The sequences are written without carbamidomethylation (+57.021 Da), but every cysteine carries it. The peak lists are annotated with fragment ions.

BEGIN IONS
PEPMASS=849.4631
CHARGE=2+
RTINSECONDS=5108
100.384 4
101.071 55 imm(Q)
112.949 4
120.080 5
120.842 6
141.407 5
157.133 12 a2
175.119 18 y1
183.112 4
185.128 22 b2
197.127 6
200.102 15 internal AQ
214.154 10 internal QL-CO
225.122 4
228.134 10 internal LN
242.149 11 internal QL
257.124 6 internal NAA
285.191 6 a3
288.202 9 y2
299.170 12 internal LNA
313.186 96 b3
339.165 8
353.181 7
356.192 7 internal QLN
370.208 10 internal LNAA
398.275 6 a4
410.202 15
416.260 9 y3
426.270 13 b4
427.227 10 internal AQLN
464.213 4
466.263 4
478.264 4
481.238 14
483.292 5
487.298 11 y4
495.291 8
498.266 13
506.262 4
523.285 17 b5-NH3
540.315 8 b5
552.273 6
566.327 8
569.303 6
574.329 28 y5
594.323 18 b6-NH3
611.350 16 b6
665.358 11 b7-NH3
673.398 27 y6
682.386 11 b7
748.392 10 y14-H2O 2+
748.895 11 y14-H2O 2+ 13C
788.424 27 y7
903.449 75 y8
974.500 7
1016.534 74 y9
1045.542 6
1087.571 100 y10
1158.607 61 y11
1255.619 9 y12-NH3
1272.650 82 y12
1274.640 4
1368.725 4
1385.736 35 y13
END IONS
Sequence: IAQLNAAIDDVSAQLR
Reliability: almost certain, 99%
Also possible: none in contention
Modifications: none; Molecular formula: C72H124N22O25; Precursor mass error: +0.5 ppm; Cleavages seen: 14 of 15; Precursor neutral mass: 1696.912 Da; Residues the ladder does not order: I1-A2

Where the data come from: The material is from Marchantia polymorpha. Conditions of this sample: run type: fraction series; material: thallus with rhizoids; pooled conditions: Tak-1, Tak-2, Mpfer-1, Mpmri-1; extract: strong cation exchange fractionation; fraction: SCX fraction 5. The proteins had been digested by trypsin. Instrument and fragmentation method: Q Exactive Plus, HCD.